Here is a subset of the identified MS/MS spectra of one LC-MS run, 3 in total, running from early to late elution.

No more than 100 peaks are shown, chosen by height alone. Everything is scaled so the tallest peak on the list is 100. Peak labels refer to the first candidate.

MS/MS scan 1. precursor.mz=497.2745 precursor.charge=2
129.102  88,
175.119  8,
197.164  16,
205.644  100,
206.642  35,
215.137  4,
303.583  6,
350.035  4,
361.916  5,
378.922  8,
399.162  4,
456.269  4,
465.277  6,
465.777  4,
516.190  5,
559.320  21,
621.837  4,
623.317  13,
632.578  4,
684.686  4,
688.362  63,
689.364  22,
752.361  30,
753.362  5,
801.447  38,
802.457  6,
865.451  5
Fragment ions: 175.12 y1, 623.32 y5, 752.36 y6, 865.45 y7, 559.32 y5-CH4SO, 688.36 y6-CH4SO, 801.45 y7-CH4SO, 465.28 precursor-CH4SO++, 465.78 precursor-CH4SO++ M+1, 689.36 y6-CH4SO M+1, 753.36 y6 M+1, 802.46 y7-CH4SO M+1
ID: KIESM[+15.9949]ITR (confidence 90%)
Modified residues: oxidation on M5 | Calculated mass: 992.5325 Da | Precursor error: +2.0 ppm | Matched intensity: 43% | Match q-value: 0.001 | Order taken from the database: S4-T7

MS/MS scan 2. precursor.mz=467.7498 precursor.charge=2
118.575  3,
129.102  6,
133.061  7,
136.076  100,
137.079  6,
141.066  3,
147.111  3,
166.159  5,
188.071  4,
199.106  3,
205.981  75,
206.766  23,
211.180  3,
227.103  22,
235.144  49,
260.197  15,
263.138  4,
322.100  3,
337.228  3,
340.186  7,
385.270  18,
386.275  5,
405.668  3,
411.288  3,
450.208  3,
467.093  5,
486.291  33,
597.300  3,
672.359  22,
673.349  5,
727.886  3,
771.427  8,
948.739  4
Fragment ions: 147.11 y1, 260.20 y2, 486.29 y4, 672.36 y6, 771.43 y7, 263.14 b2, 129.10 y1-H2O, 235.14 a2, 199.11 EP-CO internal, 227.10 EP internal, 340.19 PEL internal, 136.08 imm. Y, 137.08 imm. Y M+1
ID: YVGEPELK (confidence 99%)
Modified residues: none | Calculated mass: 933.4807 Da | Precursor error: +4.6 ppm | Matched intensity: 60% | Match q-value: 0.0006 | Order taken from the database: G3-E4, P5-E6

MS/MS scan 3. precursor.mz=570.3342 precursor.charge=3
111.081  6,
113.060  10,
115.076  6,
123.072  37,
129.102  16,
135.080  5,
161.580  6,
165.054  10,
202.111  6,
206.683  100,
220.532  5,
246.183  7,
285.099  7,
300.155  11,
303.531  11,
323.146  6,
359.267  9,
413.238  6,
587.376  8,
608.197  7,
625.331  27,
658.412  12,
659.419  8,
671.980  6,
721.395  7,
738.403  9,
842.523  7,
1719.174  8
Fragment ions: 246.18 y2, 359.27 y3, 587.38 y5, 658.41 y6, 842.52 y8, 625.33 b6, 738.40 b7, 129.10 y1-H2O, 721.40 b7-NH3, 300.16 LAD internal, 413.24 LADI internal, 659.42 y6 M+1
ID: GEKPVNIEALADIIVK (confidence 90%)
Modified residues: none | Calculated mass: 1707.9771 Da | Precursor error: +2.2 ppm | Matched intensity: 35% | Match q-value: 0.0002 | Order taken from the database: G1-N6, A9-L10, D12-I13, V15-K16

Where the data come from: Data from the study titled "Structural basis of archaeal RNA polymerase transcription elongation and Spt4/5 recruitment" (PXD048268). The sample under study is from Pyrococcus furiosus. Recorded for this sample: strain: HisOnly; material: His-tag affinity eluate from cell lysate; genotype: plasmid expressing 6xHis-tag only; treatment: pulldown bait: His-tag only (control); time: 12 hours growth; medium: half-strength SME with yeast extract, peptone, pyruvate; setting: 95 °C, anaerobic. Digestion enzyme: trypsin. Mass spectrometer: Q Exactive HF.